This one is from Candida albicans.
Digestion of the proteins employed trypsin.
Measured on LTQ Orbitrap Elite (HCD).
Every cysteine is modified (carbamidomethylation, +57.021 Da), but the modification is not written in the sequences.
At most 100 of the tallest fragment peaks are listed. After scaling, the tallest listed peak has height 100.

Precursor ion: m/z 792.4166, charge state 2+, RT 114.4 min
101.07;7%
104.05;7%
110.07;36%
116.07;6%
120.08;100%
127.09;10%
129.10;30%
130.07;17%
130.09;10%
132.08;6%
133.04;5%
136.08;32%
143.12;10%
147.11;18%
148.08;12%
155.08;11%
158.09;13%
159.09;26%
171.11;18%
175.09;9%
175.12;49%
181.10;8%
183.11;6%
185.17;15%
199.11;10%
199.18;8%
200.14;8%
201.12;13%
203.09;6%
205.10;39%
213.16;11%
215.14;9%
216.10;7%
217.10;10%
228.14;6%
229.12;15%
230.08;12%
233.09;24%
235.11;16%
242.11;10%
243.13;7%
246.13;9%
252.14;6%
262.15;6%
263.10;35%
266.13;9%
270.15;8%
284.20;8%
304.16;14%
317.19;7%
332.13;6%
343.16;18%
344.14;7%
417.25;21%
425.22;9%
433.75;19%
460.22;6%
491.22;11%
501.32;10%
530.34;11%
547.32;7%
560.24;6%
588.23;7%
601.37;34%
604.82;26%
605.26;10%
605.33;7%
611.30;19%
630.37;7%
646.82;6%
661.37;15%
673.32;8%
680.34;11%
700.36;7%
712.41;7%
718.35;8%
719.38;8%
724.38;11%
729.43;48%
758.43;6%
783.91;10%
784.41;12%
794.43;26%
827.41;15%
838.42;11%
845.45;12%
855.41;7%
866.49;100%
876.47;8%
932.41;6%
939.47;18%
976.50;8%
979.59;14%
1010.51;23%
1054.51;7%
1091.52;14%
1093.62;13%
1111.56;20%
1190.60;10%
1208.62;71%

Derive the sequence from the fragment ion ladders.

The neutral mass of the precursor (m/z 792.4166, 2+) is 1582.819 Da.

Reading from the C-terminal end, the y series starts at water plus a proton (19.018):
y1 175.12: +156.10 = R
y2 304.16: +129.04 = E
y3 417.25: +113.09 = L/I
y4 530.34: +113.09 = L/I
y5 601.37: +71.03 = A
y6 729.43: +128.06 = Q
y7 866.49: +137.06 = H
y9 1093.62: +227.13 = perhaps A + R, or L/I + N, or Q + V (order unknown)
Beyond the last y ion, up to the whole peptide (MH+): 490.21 = an unresolved gap

Take a proton (1.007) as the start and read the b series from the N-terminus:
b2 263.10: +262.09 = perhaps D + F, or M + M (order unknown)
b4 491.22: +228.12 = perhaps D + L/I, or E + V (order unknown)
b5 605.26: +114.04 = N
b6 718.35: +113.09 = L/I
b7 855.41: +137.06 = H
b9 1054.51: +199.10 = perhaps A + Q (order unknown)

The steps fix [gap 262.09][gap 228.12]NLHQALLER, where a mass stands for residues that they leave open. Each L may be isoleucine.

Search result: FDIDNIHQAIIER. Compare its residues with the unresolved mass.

Gap 262.09 -> FD (262.095)
Gap 228.12 -> ID (228.111)
Peptide mass: 1582.810 Da (calculated).

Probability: 99%
Interpreted peaks:
m/z 101.07: imm Q
m/z 110.07: imm H
m/z 120.08: imm F
m/z 158.09: y1-NH3
m/z 175.12: y1
m/z 200.14: internal-NI-CO
m/z 201.12: internal-DI-CO
m/z 215.14: internal-IE-CO
m/z 228.14: internal-NI
m/z 229.12: internal-DI
m/z 230.08: internal-DN
m/z 235.11: a2
m/z 243.13: internal-IE
m/z 263.10: b2
m/z 266.13: internal-HQ
m/z 304.16: y2
m/z 343.16: internal-IDN
m/z 417.25: y3
m/z 433.75: y7^2
m/z 491.22: b4
m/z 530.34: y4
m/z 547.32: y9^2
m/z 588.23: b5-NH3
m/z 601.37: y5
m/z 605.26: b5
m/z 661.37: y11^2
m/z 712.41: y6-NH3
m/z 718.35: b6
m/z 729.43: y6
m/z 783.91: parent-NH3^2
m/z 784.41: parent-NH3^2 13C
m/z 827.41: a7
m/z 855.41: b7
m/z 866.49: y7
m/z 1054.51: b9
m/z 1093.62: y9